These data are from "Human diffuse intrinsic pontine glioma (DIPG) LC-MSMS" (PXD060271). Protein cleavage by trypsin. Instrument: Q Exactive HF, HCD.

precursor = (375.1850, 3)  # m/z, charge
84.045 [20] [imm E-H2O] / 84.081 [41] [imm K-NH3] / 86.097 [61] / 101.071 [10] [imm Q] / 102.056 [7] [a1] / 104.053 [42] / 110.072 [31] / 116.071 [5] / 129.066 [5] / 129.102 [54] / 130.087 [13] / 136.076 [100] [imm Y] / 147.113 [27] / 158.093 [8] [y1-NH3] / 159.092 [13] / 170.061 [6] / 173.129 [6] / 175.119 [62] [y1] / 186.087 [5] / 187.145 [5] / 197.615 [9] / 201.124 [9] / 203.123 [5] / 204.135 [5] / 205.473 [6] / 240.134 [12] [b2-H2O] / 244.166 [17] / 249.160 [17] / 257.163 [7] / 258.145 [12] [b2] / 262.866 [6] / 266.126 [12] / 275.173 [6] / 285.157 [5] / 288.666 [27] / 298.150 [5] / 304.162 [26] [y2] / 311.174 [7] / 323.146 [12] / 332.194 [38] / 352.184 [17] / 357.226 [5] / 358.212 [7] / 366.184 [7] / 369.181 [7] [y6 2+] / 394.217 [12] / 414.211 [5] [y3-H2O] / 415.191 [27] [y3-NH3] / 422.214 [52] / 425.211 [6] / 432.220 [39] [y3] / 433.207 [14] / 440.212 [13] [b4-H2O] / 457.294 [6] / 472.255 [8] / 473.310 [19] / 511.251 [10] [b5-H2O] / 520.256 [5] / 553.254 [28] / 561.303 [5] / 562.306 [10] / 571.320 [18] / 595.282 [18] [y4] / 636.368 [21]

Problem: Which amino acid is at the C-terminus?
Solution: Arginine, symbol R.

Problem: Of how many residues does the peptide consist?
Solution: Length: 9 residues.

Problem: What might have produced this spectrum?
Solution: EKEAAYQER
Assignment confidence: 99%